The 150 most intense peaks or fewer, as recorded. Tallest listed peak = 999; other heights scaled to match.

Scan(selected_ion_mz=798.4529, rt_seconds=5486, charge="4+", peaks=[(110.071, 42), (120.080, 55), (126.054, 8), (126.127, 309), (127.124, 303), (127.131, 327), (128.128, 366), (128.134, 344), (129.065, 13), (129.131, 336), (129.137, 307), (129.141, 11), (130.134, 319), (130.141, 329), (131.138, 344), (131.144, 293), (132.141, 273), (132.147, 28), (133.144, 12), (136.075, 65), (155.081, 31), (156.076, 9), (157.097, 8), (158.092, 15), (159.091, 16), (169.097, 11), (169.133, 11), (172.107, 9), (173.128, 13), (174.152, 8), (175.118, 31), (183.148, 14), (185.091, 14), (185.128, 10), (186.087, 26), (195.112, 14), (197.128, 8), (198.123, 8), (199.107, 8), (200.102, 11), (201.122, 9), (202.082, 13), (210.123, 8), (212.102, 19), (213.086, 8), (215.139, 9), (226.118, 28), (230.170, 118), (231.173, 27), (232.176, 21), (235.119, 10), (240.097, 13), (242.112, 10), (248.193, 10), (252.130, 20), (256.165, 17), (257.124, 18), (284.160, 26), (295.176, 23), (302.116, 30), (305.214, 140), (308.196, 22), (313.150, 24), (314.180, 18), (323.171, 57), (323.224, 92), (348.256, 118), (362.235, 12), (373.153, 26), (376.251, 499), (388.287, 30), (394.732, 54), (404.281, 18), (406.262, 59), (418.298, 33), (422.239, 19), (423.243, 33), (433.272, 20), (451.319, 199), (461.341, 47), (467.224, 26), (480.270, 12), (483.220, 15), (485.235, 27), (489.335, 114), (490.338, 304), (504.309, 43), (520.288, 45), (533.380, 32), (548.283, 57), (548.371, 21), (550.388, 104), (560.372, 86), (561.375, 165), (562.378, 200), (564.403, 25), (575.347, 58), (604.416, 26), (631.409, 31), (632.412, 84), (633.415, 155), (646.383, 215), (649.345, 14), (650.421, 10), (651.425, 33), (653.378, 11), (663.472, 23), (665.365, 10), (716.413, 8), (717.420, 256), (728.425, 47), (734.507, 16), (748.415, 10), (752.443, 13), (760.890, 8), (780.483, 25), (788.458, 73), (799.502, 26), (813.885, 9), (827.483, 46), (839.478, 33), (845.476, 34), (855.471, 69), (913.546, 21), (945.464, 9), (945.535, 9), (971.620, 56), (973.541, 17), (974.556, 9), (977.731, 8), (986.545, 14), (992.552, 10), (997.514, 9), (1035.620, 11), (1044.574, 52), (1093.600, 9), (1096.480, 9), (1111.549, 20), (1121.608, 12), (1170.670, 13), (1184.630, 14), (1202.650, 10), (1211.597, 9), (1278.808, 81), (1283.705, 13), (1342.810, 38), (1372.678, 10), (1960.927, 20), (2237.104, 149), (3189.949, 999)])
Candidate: [TMTpro]-GAAAAAAGQAGTVPPGAPGAPPLPGM[Oxidation]AIVK[TMTpro]
Certainty: firm
Modified residues: a TMTpro tag on the N-terminus, oxidation on M26 and a TMTpro tag on K30; Calculated monoisotopic mass: 3189.7829 Da; Mass error: -0.1 ppm; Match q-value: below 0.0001; Source protein: Transcription intermediary factor 1-beta (Trim28, Q62318); Measured neutral mass: 3189.782 Da; Residues the ladder does not order: G11-T12, V13-A20, P21-L23, P24-M26
Explained peaks: 126.127 reporter, 127.124 reporter, 127.131 reporter, 128.128 reporter, 128.134 reporter, 129.131 reporter, 129.137 reporter, 129.141 reporter, 130.134 reporter, 130.141 reporter, 131.138 reporter, 131.144 reporter, 132.141 reporter, 132.147 reporter, 133.144 reporter, 305.214 intact tag, 362.235 b1, 433.272 b2, 451.319 y1, 504.309 b3, 550.388 y2, 575.347 b4, 646.383 b5, 663.472 y3, 717.420 b6, 734.507 y4, 788.458 b7, 845.476 b8, 971.620 y7-CH4SO, 973.541 b9, 1035.620 y7, 1044.574 b10, 1184.630 b12-H2O, 1202.650 b12, 1278.808 y10-CH4SO, 1283.705 b13-H2O, 1342.810 y10

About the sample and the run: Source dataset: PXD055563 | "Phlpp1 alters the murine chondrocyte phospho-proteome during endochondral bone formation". Species sampled: Mus musculus. Conditions of this sample: material: chondrocytes; extract: total protein (unenriched); fraction: 09. Digestion of the proteins employed trypsin. Instrument | Orbitrap Fusion Lumos.